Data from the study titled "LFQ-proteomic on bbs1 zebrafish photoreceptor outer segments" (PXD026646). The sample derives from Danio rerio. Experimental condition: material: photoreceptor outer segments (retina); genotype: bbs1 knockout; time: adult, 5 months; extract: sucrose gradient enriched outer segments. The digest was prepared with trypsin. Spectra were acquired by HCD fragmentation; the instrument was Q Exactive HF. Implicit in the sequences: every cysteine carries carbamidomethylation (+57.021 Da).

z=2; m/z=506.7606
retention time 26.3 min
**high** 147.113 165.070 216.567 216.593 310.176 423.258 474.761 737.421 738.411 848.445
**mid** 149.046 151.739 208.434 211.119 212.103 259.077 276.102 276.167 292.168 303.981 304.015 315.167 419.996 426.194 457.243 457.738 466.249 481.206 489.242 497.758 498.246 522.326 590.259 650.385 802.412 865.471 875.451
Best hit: M(+15.99)QSQVLYK
Match confidence: 99%
Other candidates: none
Elemental formula: C44H73N11O14S | Theoretical neutral mass: 1011.5059 Da | Explained intensity: 60% | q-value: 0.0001 | Protein match: LIM and SH3 domain protein 1 (lasp1, Q6NYJ1) | Residues: 80-87 | Protein's organism: Danio rerio | Observed mass: 1011.507 Da
Ion assignments: 737.421 is y6, 310.176 is y2, 147.113 is y1, 423.258 is y3, 474.761 is parent-CH4SO++, 848.445 is y7-NH3, 276.102 is b2, 865.471 is y7, 650.385 is y5, 498.246 is parent-NH3++, 497.758 is parent-H2O++, 212.103 is b2-CH4SO, 315.167 is int. SQV, 259.077 is b2-NH3, 522.326 is y4, 590.259 is b5, 292.168 is y2-H2O, 802.412 is b7-CH4SO